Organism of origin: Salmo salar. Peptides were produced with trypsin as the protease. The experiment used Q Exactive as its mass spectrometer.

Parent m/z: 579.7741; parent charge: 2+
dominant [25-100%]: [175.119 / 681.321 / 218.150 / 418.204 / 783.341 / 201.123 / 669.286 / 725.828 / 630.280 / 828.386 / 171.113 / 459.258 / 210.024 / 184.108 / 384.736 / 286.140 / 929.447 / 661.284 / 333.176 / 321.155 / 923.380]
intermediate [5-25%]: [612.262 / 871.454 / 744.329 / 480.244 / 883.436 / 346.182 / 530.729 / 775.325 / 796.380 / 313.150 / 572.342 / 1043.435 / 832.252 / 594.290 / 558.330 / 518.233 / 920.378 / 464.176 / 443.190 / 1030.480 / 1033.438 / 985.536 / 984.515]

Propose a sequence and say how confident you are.
QTTFSNFDAK - very strong

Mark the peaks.
201.123: y2-NH3
218.150: y2
313.150: b3-H2O
333.176: y3
464.176: internal SNFD
480.244: y4
594.290: y5
661.284: b6-H2O
681.321: y6
828.386: y7
923.380: b8-H2O
929.447: y8
1030.480: y9
Probably mixed in: GLDLNYC[Carbamidomethyl]RNPDNER, charge 3, m/z 579.27; its peaks: b2 171.113, y1 175.119, b3 286.140, y3 418.204, y5 630.280, y6 744.329